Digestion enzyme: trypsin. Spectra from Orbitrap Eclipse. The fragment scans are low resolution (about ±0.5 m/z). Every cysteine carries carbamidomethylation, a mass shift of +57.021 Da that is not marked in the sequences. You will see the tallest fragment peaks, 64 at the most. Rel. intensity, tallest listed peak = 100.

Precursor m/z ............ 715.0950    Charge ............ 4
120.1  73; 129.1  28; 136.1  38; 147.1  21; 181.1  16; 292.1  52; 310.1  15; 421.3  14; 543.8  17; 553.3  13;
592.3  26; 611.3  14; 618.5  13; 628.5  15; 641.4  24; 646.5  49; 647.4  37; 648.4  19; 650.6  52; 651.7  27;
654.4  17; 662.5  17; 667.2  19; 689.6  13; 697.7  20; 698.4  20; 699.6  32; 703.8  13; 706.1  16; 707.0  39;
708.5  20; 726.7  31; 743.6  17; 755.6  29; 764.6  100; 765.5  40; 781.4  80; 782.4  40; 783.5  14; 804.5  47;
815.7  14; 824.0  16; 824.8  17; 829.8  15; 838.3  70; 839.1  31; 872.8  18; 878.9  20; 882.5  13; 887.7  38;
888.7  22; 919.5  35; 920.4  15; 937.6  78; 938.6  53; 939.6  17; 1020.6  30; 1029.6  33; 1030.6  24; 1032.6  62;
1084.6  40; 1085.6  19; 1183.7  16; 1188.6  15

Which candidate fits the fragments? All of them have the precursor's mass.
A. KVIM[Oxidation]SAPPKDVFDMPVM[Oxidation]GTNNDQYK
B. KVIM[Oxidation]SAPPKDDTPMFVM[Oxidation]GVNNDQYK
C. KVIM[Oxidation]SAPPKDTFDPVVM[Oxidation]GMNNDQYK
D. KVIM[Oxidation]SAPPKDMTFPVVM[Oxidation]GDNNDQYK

KVIM[Oxidation]SAPPKDDTPMFVM[Oxidation]GVNNDQYK, listed as B. Series b and y, matched ions: 16 for A, 18 for B, 10 for C and 12 for D.

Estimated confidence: 0.98
Fragment assignments: 147.1 (y(1)), 310.1 (y(2)), 553.3 (y(4)), 667.2 (y(5)), 781.4 (y(6)), 937.6 (y(8)), 1084.6 (y(9)), 1183.7 (y(10)), 706.1 (y(18)+++), 646.5 (b(6)), 743.6 (b(7)), 650.6 (b(12)++), 764.6 (b(14)++), 838.3 (b(15)++), 887.7 (b(16)++), 129.1 (y(1)-H2O), 628.5 (b(6)-H2O), 755.6 (b(14)-H2O++), 618.5 (a(6)), 592.3 (b(16)+++ or y(10)++), 641.4 (b(12)-H2O++ or b(17)+++), 120.1 (Imm-F), 136.1 (Imm-Y), 782.4 (y(6) iso1), 938.6 (y(8) iso1), 1085.6 (y(9) iso1)